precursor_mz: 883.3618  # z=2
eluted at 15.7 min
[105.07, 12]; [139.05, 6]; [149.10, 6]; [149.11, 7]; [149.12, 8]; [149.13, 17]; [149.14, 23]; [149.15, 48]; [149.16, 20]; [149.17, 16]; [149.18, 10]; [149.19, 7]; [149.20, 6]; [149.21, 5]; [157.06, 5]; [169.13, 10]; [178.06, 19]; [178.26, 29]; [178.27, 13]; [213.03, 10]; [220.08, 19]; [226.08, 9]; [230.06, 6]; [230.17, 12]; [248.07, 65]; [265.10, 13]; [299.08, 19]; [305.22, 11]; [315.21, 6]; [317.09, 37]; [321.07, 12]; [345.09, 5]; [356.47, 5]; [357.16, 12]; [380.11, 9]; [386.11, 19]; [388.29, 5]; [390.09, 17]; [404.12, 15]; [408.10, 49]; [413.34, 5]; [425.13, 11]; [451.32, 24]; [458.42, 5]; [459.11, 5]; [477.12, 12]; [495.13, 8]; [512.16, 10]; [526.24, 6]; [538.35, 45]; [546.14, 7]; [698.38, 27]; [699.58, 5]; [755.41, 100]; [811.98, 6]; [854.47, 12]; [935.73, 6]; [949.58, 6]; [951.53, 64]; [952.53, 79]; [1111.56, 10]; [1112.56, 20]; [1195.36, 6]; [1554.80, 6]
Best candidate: SC[Carbamidomethyl]C[Carbamidomethyl]SC[Carbamidomethyl]C[Carbamidomethyl]PVGC[Carbamidomethyl]SK[TMTpro] (confidence 0.99)
Modifications: carbamidomethylation on C2, carbamidomethylation on C3, carbamidomethylation on C5, carbamidomethylation on C6, carbamidomethylation on C10 and a TMTpro tag on K12; Monoisotopic mass: 1764.7046 Da; Error: +2.5 ppm; Share of listed intensity explained: 45%; Bonds covered: 10 of 11; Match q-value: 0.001; Neutral mass: 1764.709 Da; Order taken from the database: S1-C2
Peaks accounted for:
755.41  y4
248.07  b2
951.53  y6
408.10  b3
538.35  y2
698.38  y3
451.32  y1
220.08  a2
390.09  b3-H2O
321.07  int(C[Carbamidomethyl]C[Carbamidomethyl])
477.12  b4-H2O
357.16  int(C[Carbamidomethyl]PV)
854.47  y5
305.22  cleaved tag
1111.56  y7
380.11  a3
495.13  b4
230.06  b2-H2O

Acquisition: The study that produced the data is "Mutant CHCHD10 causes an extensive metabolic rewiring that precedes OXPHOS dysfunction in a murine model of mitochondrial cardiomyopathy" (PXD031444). The biological material was derived from Mus musculus. Sample conditions: material: heart. Digestion of the proteins employed trypsin. Measured on Orbitrap Fusion Lumos (HCD).